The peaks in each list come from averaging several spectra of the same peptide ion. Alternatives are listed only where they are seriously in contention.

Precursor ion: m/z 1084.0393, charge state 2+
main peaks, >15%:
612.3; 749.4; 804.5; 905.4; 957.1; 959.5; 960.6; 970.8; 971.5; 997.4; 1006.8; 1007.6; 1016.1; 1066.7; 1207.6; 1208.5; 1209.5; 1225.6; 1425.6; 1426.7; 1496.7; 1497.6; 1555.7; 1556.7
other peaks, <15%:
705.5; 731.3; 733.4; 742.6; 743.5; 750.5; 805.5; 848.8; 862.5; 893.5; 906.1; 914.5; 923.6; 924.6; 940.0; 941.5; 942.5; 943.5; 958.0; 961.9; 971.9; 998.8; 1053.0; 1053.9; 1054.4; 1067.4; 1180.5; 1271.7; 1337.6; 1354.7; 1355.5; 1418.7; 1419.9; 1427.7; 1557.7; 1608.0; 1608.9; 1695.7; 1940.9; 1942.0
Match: VQMLAQAAEEHPLHGGTGIAH (confidence 99%)
Modifications: none | Elemental formula: C93H147N29O29S | Share of listed intensity explained: 67% | From protein: Glutamine--fructose-6-phosphate aminotransferase [isomerizing] (glmS, P17169) | Taxon: Escherichia coli | Order not fixed by the main ion series: V1-Q2, M3-L4, A5-Q6, E10-H11, G15-I19
Fragment annotation:
* 612.3 = y7
* 731.3 = y8-H2O
* 749.4 = y8
* 750.5 = y8 iso1
* 862.5 = y9
* 905.4 = y18^2 or b18-H2O^2
* 914.5 = a9
* 924.6 = b9-H2O
* 941.5 = y10-H2O
* 942.5 = b9
* 943.5 = b9 iso1
* 959.5 = y10
* 960.6 = y10 iso1
* 970.8 = y19^2
* 1006.8 = b20^2
* 1054.4 = b10-NH3
* 1207.6 = y12-H2O
* 1208.5 = b11
* 1209.5 = b11 iso1
* 1225.6 = y12
* 1337.6 = y13-NH3
* 1354.7 = y13
* 1355.5 = y13 iso1
* 1418.7 = b13
* 1425.6 = y14
* 1426.7 = y14 iso1
* 1496.7 = y15
* 1497.6 = y15 iso1
* 1555.7 = b14
* 1556.7 = b14 iso1
* 1695.7 = y17
* 1940.9 = b19
* 1942.0 = b19 iso1

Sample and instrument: Species: Escherichia coli. Peptides were fragmented with CID. Fragments were measured at unit resolution, so match them within 0.5 m/z.